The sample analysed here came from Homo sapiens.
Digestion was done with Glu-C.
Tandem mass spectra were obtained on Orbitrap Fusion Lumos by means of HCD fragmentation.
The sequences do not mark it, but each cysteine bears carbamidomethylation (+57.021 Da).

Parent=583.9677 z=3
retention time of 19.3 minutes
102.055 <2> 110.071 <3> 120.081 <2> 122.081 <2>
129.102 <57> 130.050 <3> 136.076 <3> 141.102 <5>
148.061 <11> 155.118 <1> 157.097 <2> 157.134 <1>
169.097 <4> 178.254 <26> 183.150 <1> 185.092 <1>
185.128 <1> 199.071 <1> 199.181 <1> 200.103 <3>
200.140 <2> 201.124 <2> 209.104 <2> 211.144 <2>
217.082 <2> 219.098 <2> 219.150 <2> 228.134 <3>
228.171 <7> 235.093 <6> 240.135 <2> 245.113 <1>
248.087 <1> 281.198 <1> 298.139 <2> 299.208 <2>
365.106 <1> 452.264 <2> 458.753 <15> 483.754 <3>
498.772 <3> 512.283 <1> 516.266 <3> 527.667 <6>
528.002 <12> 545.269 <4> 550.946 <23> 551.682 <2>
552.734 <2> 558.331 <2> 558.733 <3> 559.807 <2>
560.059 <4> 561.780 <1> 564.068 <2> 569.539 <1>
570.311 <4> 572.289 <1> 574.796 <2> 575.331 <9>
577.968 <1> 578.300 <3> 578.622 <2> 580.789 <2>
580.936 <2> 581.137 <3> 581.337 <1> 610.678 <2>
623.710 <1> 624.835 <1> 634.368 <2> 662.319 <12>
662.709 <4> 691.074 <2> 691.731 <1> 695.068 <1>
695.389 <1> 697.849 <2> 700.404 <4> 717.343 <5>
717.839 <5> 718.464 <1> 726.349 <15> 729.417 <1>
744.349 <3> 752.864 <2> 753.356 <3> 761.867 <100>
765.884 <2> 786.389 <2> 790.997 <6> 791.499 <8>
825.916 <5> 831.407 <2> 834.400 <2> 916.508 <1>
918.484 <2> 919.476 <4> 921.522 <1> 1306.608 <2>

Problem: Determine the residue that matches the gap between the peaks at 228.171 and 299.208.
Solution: The gap equals 71.037 and corresponds to alanine (A), which has a residue mass of 71.037.

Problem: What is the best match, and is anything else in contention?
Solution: VKAQYEDIANRSRAE
ID confidence: confident, 99%

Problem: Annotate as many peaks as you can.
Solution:
761.867: y13++
550.946: y14+++
458.753: y8++
726.349: y12++
662.319: y11++
148.061: y1
228.171: b2
825.916: y14++
141.102: b3-H2O++
717.839: y12-NH3++
717.343: y12-H2O++
130.050: y1-H2O
753.356: y13-NH3++
516.266: y9++
136.076: imm Y
200.103: int AQ
578.300: prec-H2O+++ 13C
834.400: b7
1306.608: y11-NH3
299.208: b3
219.098: y2
580.789: y10++
102.055: imm E
786.389: y7-NH3
752.864: y13-H2O++
200.140: int KA
211.144: b2-NH3
157.134: int IA-CO
577.968: prec-H2O+++
185.128: int IA
281.198: b3-H2O